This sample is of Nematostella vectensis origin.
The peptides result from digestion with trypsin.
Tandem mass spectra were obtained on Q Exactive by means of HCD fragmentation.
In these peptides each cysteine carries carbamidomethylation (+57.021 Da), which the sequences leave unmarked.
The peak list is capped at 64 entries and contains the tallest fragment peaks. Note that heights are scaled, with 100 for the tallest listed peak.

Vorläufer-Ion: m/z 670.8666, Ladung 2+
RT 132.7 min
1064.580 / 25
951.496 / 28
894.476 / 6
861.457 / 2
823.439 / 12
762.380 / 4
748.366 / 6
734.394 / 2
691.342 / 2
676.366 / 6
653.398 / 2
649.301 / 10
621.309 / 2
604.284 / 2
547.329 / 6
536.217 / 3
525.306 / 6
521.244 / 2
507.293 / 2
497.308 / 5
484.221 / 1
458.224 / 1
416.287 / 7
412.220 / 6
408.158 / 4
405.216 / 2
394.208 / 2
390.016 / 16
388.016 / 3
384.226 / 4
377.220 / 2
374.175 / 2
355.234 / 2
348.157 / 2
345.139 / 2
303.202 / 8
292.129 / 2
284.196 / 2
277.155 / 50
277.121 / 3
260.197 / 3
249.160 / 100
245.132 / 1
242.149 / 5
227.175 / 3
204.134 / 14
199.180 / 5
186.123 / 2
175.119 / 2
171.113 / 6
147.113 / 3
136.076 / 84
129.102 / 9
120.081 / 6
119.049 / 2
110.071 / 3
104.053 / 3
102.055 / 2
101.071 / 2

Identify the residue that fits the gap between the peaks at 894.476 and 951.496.
A difference of 57.020 is observed; it matches glycine (G), residue mass 57.021.

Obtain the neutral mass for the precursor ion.
A neutral mass of 1339.719 Da follows from (m/z − 1.00728) × 2.

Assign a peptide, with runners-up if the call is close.
YLLGAFEMLVGK (confident)

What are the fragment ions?
102.055 (immonium E) | 104.053 (immonium M) | 120.081 (immonium F) | 129.102 (y1-H2O) | 136.076 (immonium Y) | 147.113 (y1) | 171.113 (int LG) | 186.123 (y2-H2O) | 199.180 (int LL-CO) | 204.134 (y2) | 227.175 (int LL) | 242.149 (int LGA) | 245.132 (int ML) | 249.160 (a2) | 277.121 (int FE) | 277.155 (b2) | 284.196 (int LLG) | 303.202 (y3) | 348.157 (int AFE) | 355.234 (int LLGA) | 374.175 (int EML) | 408.158 (int FEM) | 412.220 (y7^2) | 416.287 (y4) | 521.244 (int FEML) | 547.329 (y5) | 676.366 (y6) | 823.439 (y7) | 894.476 (y8) | 951.496 (y9) | 1064.580 (y10)

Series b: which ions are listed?
b2.